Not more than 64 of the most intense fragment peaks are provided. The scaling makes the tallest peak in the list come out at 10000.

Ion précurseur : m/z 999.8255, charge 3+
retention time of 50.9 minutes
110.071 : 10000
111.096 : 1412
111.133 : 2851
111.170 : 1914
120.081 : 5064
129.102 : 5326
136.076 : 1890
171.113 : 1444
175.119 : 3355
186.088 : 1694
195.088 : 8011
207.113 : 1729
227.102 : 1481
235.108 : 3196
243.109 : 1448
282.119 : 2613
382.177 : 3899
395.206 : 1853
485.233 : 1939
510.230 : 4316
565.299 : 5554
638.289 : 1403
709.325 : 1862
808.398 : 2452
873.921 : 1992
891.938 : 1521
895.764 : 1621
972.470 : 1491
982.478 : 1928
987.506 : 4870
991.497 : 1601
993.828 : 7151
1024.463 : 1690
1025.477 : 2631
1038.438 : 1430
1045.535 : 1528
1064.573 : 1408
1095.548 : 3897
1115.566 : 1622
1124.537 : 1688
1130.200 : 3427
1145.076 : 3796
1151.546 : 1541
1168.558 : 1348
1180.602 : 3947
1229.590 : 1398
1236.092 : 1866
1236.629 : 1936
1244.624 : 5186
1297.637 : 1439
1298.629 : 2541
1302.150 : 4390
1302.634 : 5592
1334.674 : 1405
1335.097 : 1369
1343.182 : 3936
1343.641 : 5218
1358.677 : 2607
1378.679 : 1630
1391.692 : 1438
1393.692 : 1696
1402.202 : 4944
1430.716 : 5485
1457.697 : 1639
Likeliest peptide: HGSIDQAVTDFLGALNNDMLNNPSAARR
Confidence: secure, 99%
Molecular formula: C125H201N41O43S
Theoretical neutral mass: 2996.4523 Da
Error: +0.8 ppm
Cleavages seen: 14 of 27
Protein match: Outer membrane autotransporter barrel domain protein (Amuc_0584, B2UPE4)
Position in protein: 1946-1973
Protein's organism: Akkermansia muciniphila
Precursor neutral mass: 2996.455 Da
Fragment annotation: 175.119: y1 +R, 565.299: y10^2, 1244.624: y11 +D, 1358.677: y12 +N, 987.506: y18^2, 1095.548: y20^2 +TD, 1145.076: y21^2 +V, 1180.602: y22^2 +A, 1302.150: y24^2 +DQ, 1402.202: y26^2 +SI, 1430.716: y27^2 +G, 195.088: b2 +HG, 282.119: b3 +S, 395.206: b4 +I, 510.230: b5 +D, 638.289: b6 +Q, 709.325: b7 +A, 808.398: b8 +V, 1024.463: b10 +TD, 1298.629: b25^2, 1236.092: y23-NH3^2, 1393.692: y26-NH3^2, 993.828: prec-H2O^3, 171.113: internal AV, 110.071: imm(H), 120.081: imm(F)

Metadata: Derived from Akkermansia muciniphila ATCC BAA-835. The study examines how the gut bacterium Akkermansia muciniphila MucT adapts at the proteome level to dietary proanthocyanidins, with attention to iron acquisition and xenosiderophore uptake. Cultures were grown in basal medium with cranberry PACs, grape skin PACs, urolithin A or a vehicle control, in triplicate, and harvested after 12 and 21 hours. Sample details: strain: MucT (ATCC BAA-835); material: cells; medium: basal medium; treatment: vehicle control; time: 21 h. The digesting enzyme was trypsin. Mass spectrometer Orbitrap Exploris 480, fragmentation HCD.